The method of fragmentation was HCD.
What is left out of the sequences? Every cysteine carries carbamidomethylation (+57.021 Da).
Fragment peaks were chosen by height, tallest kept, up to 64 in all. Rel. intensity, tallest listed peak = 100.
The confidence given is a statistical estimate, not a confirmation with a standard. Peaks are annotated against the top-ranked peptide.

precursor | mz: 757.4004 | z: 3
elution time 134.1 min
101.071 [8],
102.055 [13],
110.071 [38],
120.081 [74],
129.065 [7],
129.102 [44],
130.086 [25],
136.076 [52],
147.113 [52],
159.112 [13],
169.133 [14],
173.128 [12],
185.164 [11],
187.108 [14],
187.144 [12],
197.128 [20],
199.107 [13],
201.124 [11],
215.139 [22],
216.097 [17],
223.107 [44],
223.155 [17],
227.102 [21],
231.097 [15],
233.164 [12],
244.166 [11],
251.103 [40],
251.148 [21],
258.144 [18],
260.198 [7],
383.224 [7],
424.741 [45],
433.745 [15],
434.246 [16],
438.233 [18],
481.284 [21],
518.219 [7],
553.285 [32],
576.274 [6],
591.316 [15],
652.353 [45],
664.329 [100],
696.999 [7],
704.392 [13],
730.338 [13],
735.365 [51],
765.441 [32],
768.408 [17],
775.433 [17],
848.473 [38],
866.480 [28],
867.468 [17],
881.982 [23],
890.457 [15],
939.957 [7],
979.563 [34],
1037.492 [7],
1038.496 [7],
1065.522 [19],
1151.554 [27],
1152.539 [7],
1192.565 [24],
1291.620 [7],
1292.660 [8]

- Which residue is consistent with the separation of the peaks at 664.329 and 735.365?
  A gap of 71.036 fits alanine (A), residue mass 71.037.

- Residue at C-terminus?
  Lysine (K)

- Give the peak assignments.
  664.329 -> y5, 147.113 -> y1, 136.076 -> imm(Y), 735.365 -> y6, 424.741 -> b8-H2O^2+, 652.353 -> b6, 129.102 -> y1-H2O, 848.473 -> b8-H2O, 979.563 -> b9, 553.285 -> b5, 765.441 -> b7, 866.480 -> b8, 130.086 -> y1-NH3, 1192.565 -> y10, 215.139 -> internal-LT, 481.284 -> b9-H2O^2+, 227.102 -> internal-PE, 197.128 -> internal-LT-H2O, 258.144 -> y2-NH3, 438.233 -> y3, 768.408 -> b14^2+, 434.246 -> b8^2+ iso1, 433.745 -> b8^2+, 199.107 -> internal-PE-CO, 102.055 -> imm(E), 187.144 -> internal-LT-CO, 101.071 -> imm(Q), 1291.620 -> y11, 383.224 -> b7^2+

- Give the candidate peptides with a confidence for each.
  RNPNAVLTLVDDNLAPEYQK
Confidence: 99%

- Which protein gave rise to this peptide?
  Ras GTPase-activating-like protein IQGAP2 (IQGAP2, Q13576), residues 238 to 257.